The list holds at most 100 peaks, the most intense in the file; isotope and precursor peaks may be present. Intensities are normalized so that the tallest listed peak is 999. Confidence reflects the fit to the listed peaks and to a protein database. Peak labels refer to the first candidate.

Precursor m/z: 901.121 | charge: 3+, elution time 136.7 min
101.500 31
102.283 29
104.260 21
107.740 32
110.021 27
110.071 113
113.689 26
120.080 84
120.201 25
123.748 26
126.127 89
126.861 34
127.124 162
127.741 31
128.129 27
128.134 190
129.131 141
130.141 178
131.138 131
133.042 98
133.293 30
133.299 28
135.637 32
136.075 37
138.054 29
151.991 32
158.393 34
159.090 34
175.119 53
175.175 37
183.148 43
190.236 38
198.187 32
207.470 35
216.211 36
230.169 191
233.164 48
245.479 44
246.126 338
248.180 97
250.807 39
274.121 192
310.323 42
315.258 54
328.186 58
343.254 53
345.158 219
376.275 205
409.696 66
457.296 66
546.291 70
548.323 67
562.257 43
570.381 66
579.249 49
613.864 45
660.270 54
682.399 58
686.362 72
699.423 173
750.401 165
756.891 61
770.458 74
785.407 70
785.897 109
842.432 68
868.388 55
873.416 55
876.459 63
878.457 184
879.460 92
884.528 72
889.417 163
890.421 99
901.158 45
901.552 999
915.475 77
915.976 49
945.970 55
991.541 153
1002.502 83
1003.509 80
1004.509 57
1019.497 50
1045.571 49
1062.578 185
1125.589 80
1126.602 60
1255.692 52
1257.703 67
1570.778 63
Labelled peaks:
- 376.275: y1 +K[+229.1629]
- 548.323: y3 +GD
- 750.401: y5 +AM
- 878.457: y6 +Q
- 991.541: y7 +I
- 1062.578: y8 +A
- 756.891: y12(2+)
- 915.475: y15(2+) +FIG
- 274.121: b2 +C[+57.0215]L
- 345.158: b3 +A
- 660.270: b6 +AED
- 1019.497: b9 +VIF
- 133.042: a1
- 246.126: a2
- 328.186: DVI internal
- 110.071: immonium H
- 120.080: immonium F
- 230.169: intact tag
- 126.127: tag reporter
- 127.124: tag reporter
- 128.129: tag reporter
- 128.134: tag reporter
- 129.131: tag reporter
- 130.141: tag reporter
- 131.138: tag reporter
- 879.460: y6 M+1
- 915.976: y15(2+) M+1
Likeliest peptide: C[+57.0215]LAAEDVIFIGPDTHAIQAMGDK[+229.1629]
Est. probability: 0.99
Mods: carbamidomethylation on C1 and a TMT 6/10/11-plex tag on K23 | Monoisotopic mass: 2700.3454 Da | Bond coverage: 12 of 22 | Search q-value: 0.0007 | Protein: Propionyl-CoA carboxylase alpha chain, mitochondrial (PCCA, A0ABI7WMW2) | Location: 184-206 | Organism: Felis catus | Neutral mass: 2700.341 Da

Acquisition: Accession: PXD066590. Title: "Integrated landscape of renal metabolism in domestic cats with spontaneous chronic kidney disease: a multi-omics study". Sample species: Felis catus. Sample conditions: material: kidney cortex. The proteins underwent trypsin digestion. The experiment used Orbitrap Fusion Lumos as its mass spectrometer.